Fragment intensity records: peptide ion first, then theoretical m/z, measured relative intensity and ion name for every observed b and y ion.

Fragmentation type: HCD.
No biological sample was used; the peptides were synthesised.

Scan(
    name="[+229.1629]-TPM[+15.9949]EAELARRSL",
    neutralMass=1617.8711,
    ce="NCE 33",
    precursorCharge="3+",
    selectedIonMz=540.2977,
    mz=[458.27,358.23,331.22,700.88,704.35,301.69,575.31,375.24,644.84,904.43],
    RelativeIntensity=[10000,6665,4666,2000,2000,1333,1333,667,667,667],
    assignment=["y8++","y6++","b1","b10++","b4","y5++","b3","y3","y11++","b6"]
)

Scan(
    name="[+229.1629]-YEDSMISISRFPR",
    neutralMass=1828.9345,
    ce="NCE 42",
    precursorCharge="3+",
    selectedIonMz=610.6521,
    mz=[637.30,724.34,175.12,597.33,855.38,272.17,393.23,522.28,419.24,862.49,210.12,654.84,662.37,431.75,719.36,388.23,488.29,968.46,331.69,553.81,1055.49,775.46,975.57,575.34,1193.65],
    RelativeIntensity=[10000,9702,6499,4800,4099,3201,2300,2300,2200,1000,800,800,800,700,700,600,600,600,500,500,500,400,300,200,200],
    assignment=["b3","b4","y1","y10++","b5","y2","b1","b2","y3","y7","y3++","y11++","y5","y7++","y12++","y6++","y8++","b6","y5++","y9++","b7","y6","y8","y4","y10"]
)

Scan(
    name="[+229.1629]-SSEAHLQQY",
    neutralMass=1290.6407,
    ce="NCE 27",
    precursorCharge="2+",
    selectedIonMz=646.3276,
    mz=[555.79,491.76,854.46,741.37,982.52,371.19,427.73,310.14,604.31,438.20,533.28,182.08,688.34,551.28,404.23],
    RelativeIntensity=[10000,9199,5298,4700,4199,2400,2000,1400,1000,900,600,500,500,400,200],
    assignment=["b8++","b7++","b6","b5","b7","b5++","b6++","y2","b4","y3","b3","y1","y5","y4","b2"]
)

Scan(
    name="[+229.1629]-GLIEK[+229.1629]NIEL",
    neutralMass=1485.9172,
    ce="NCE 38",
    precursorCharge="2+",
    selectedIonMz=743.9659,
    mz=[557.36,678.42,400.28,613.90,287.19,513.36,642.40,500.33,845.53,974.57,1087.66,1200.74,1113.70,132.10,261.14],
    RelativeIntensity=[10000,7202,5400,5200,3501,3201,2800,2700,1801,1300,900,800,200,100,100],
    assignment=["b6++","b8++","b2","b7++","b1","b3","b4","b5++","y5","y6","y7","y8","b6","y1","y2"]
)

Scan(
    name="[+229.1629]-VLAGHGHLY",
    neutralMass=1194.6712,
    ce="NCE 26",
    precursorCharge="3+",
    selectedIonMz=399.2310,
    mz=[451.26,764.46,570.38,182.08,442.32,329.24,507.81,513.36,707.44,382.73,295.17,313.66,489.25,683.33,354.22,342.17,626.30,432.22,754.36,377.69,867.45],
    RelativeIntensity=[10000,4800,3501,3401,3301,2000,1801,1500,1400,1200,1100,1000,1000,800,700,500,500,300,200,100,100],
    assignment=["b7++","b6","b4","y1","b2","b1","b8++","b3","b5","b6++","y2","y5++","y4","y6","b5++","y6++","y5","y3","y7","y7++","y8"]
)

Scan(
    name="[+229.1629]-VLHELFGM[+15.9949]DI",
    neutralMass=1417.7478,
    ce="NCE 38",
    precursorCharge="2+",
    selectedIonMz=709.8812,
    mz=[708.42,411.26,442.32,579.38,513.30,821.51,329.24,484.79,247.13,644.33,968.58,394.16,1025.60,586.82,451.19,598.25,132.10],
    RelativeIntensity=[10000,9762,5953,5953,5000,4523,3096,2144,1429,1190,1190,953,953,714,476,476,238],
    assignment=["b4","b5++","b2","b3","b7++","b5","b1","b6++","y2","b9++","b6","y3","b7","b8++","y4","y5","y1"]
)

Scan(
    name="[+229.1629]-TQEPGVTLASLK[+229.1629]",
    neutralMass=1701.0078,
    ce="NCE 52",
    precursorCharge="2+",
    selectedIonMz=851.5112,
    mz=[331.22,459.28,376.28,431.28,588.32,742.39,576.39,489.36,685.37,647.43,841.46,942.51,760.51],
    RelativeIntensity=[10000,5298,3301,3301,3201,1300,800,700,600,500,400,200,100],
    assignment=["b1","b2","y1","y6++","b3","b5","y3","y2","b4","y4","b6","b7","y5"]
)

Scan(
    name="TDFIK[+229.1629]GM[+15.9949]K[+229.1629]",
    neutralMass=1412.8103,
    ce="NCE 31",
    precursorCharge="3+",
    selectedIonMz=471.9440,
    mz=[469.30,580.33,217.08,525.84,364.15,376.28,599.38,523.31,656.89,290.67,262.16,417.75,446.26,477.23],
    RelativeIntensity=[10000,3601,3101,3101,2700,2700,2300,700,500,300,200,200,100,100],
    assignment=["y4++","y3","b2","y5++","b3","y1","y6++","y2","y7++","y3++","y2++","b5++","b6++","b4"]
)